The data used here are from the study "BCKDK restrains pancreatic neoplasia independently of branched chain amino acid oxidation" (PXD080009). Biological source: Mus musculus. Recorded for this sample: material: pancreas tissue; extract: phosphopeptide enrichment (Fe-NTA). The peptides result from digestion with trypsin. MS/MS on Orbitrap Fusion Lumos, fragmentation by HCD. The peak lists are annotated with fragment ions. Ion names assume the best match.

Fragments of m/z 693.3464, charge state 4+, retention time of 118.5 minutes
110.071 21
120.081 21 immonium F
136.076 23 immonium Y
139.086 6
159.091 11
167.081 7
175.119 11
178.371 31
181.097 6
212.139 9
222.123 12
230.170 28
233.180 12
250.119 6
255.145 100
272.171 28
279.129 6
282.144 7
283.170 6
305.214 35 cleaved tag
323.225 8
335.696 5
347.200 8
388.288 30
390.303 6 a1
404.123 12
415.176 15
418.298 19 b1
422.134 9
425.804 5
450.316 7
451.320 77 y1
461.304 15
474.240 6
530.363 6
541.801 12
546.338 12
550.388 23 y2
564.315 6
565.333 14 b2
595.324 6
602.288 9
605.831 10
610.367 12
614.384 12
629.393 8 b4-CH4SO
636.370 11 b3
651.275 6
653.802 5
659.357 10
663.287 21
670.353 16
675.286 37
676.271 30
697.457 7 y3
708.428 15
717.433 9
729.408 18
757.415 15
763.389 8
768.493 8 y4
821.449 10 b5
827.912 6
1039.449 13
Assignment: [TMTpro]-LM[Oxidation]AGQEDSNGC[Carbamidomethyl]INYEAFVK[TMTpro]
Probability correct: 0.90
Other possibilities: n/a
Chemical formula: C107[13C]14H190N26[15N]4O39S2
Theoretical neutral mass: 2769.3599 Da
Cleavages seen: 8 of 18
Order taken from the database: G4-Q5, E6-E15